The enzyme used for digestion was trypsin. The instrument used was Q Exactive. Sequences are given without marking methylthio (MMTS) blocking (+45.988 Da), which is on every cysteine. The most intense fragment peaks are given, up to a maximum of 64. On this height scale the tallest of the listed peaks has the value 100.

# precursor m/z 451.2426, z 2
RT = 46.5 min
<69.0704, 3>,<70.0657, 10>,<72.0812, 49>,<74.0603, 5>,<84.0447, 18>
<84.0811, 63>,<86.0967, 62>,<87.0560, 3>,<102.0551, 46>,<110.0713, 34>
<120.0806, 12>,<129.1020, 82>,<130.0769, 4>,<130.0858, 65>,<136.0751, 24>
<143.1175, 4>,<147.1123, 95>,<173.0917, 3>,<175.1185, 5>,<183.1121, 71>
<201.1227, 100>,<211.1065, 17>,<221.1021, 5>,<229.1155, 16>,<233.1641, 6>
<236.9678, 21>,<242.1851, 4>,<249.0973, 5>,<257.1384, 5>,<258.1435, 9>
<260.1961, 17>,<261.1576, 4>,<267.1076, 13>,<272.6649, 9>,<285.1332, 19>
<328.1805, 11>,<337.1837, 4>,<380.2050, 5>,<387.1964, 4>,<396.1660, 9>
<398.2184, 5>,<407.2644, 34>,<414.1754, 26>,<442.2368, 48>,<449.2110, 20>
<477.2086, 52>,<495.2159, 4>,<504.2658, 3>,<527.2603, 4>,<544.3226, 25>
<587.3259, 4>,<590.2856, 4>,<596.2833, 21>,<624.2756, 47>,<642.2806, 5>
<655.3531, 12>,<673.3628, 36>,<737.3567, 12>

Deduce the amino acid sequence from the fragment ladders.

The uncharged mass of the precursor at m/z 451.2426 (2+) is 900.471 Da.

y ions in order from the C-terminus, measured from water plus a proton (19.018):
y1 147.1123: +128.0945 = K
y2 260.1961: +113.0838 = L/I
y3 407.2644: +147.0683 = F
y4 544.3226: +137.0582 = H
y5 673.3628: +129.0402 = E
Final y -> MH+: 228.12 = perhaps D + L/I, or E + V (order unknown)

b series, reading in from the N-terminus, initial value a proton (1.007):
b2 229.1155: +228.1082 = perhaps D + L/I, or E + V, or M + P (order unknown)
b4 495.2159: +266.1004 = perhaps E + H (order unknown)
b5 642.2806: +147.0647 = F
The gap from the last b ion to the whole peptide (MH+, less water) is 241.19, which corresponds to perhaps K + L/I (order unknown)

Combined: [228.1082]EHFLK. These steps give only the mass of each gap. Any L could be I.

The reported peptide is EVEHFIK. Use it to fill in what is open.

EV weighs 228.111, for the gap of 228.1082.
Whole peptide: calculated 900.471 Da, measured 900.471.

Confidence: confident, 99%
Assignments:
147.1123 → y_1
260.1961 → y_2
407.2644 → y_3
544.3226 → y_4
272.6649 → y_4^2
673.3628 → y_5
337.1837 → y_5^2
229.1155 → b_2
495.2159 → b_4
642.2806 → b_5
129.1020 → y_1-H2O
130.0858 → y_1-NH3
242.1851 → y_2-H2O
655.3531 → y_5-H2O
328.1805 → y_5-H2O^2
211.1065 → b_2-H2O
477.2086 → b_4-H2O
624.2756 → b_5-H2O
737.3567 → b_6-H2O
102.0551 → a_1
201.1227 → a_2
442.2368 → p-H2O^2
233.1641 → internal-FI-CO
249.0973 → internal-EH-H2O
257.1384 → internal-HF-CO
261.1576 → internal-FI
267.1076 → internal-EH
285.1332 → internal-HF
396.1660 → internal-EHF-H2O
398.2184 → internal-HFI
414.1754 → internal-EHF
527.2603 → internal-EHFI
72.0812 → immonium V
84.0447 → immonium E-H2O
84.0811 → immonium K-NH3
86.0967 → immonium L/I
110.0713 → immonium H
120.0806 → immonium F